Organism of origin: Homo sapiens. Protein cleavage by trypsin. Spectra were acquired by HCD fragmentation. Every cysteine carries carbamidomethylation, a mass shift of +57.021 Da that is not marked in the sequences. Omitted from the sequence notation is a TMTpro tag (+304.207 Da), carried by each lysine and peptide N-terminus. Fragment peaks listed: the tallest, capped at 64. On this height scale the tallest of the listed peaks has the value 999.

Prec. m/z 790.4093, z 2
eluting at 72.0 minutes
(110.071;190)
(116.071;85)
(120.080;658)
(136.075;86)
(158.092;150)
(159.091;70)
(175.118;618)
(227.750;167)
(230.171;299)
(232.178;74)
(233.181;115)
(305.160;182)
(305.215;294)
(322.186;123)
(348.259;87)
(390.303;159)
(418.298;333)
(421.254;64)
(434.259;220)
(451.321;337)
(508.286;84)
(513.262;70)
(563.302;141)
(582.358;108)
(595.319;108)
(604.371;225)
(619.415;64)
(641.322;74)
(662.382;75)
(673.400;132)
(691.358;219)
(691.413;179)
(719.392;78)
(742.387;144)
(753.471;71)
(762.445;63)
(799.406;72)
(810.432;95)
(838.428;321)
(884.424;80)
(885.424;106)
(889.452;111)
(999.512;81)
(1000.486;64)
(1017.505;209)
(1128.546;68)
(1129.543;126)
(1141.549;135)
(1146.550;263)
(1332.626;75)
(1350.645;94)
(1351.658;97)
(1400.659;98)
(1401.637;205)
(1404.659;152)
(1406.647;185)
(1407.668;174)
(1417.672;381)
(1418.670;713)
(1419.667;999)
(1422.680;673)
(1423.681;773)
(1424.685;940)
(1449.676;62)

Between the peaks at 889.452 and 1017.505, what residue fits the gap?
The peaks are 128.053 apart, matching glutamine (Q) with residue mass 128.059.

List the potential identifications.
EEQFFSSVFR
Probability: 99%

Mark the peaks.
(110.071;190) none
(116.071;85) none
(120.080;658) imm F
(136.075;86) none
(158.092;150) y1-NH3
(159.091;70) none
(175.118;618) y1
(227.750;167) none
(230.171;299) none
(232.178;74) none
(233.181;115) none
(305.160;182) y2-NH3
(305.215;294) cleaved tag
(322.186;123) y2
(348.259;87) none
(390.303;159) none
(418.298;333) none
(421.254;64) y3
(434.259;220) b1
(451.321;337) none
(508.286;84) y4
(513.262;70) none
(563.302;141) b2
(582.358;108) none
(595.319;108) y5
(604.371;225) none
(619.415;64) none
(641.322;74) none
(662.382;75) none
(673.400;132) none
(691.358;219) b3
(691.413;179) none
(719.392;78) none
(742.387;144) y6
(753.471;71) none
(762.445;63) none
(799.406;72) none
(810.432;95) a4
(838.428;321) b4
(884.424;80) none
(885.424;106) none
(889.452;111) y7
(999.512;81) y8-H2O
(1000.486;64) y8-NH3
(1017.505;209) y8
(1128.546;68) y9-H2O
(1129.543;126) y9-NH3
(1141.549;135) b7-H2O
(1146.550;263) y9
(1332.626;75) none
(1350.645;94) none
(1351.658;97) none
(1400.659;98) none
(1401.637;205) none
(1404.659;152) none
(1406.647;185) none
(1407.668;174) none
(1417.672;381) none
(1418.670;713) none
(1419.667;999) none
(1422.680;673) none
(1423.681;773) none
(1424.685;940) none
(1449.676;62) none

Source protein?
tRNA wybutosine-synthesizing protein 5 (TYW5, A2RUC4), residues 140 to 149.

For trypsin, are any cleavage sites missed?
No missed cleavages.

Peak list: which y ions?
y1, y2, y3, y4, y5, y6, y7, y8 and y9.

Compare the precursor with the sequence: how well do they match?
The error is +2.4 ppm relative to the theoretical m/z of 790.4074.